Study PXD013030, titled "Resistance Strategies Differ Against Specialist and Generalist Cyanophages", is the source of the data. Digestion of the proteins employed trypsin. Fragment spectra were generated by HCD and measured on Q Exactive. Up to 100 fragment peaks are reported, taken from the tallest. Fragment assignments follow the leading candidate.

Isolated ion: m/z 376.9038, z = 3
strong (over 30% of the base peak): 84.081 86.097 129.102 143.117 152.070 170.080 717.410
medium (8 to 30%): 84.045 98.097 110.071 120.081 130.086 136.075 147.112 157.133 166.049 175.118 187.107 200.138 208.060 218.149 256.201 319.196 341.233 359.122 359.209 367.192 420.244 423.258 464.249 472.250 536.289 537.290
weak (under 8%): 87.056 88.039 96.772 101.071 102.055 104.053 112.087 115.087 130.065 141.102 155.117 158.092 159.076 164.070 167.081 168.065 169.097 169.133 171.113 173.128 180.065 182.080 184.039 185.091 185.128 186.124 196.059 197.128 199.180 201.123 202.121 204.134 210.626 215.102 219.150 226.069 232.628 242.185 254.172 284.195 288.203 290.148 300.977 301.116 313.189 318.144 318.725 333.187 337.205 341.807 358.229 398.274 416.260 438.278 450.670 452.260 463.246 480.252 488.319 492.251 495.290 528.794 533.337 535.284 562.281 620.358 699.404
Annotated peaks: 84.081 -> Imm-K-NH3; 86.097 -> Imm-L/I; 129.102 -> y1-H2O; 130.086 -> y1-NH3; 143.117 -> a1; 147.112 -> y1; 171.113 -> b1; 200.138 -> y2-H2O; 201.123 -> y2-NH3; 210.626 -> y4 2+; 218.149 -> y2; 256.201 -> a2; 284.195 -> b2; 319.196 -> y3; 359.209 -> y7 2+; 420.244 -> y4; 423.258 -> y8 2+; 620.358 -> y6; 699.404 -> y7-H2O; 717.410 -> y7
What it could be: {"[+57.0215]-LLKPSITTAK": "highly likely, 85%"}
Modifications: carbamidomethylation on the N-terminus | Formula: C51H93N13O15 | Mass error: -1.6 ppm | Backbone bonds with an ion: 8 of 9 | Measured neutral mass: 1127.690 Da | Order not fixed by the main ion series: S5-I6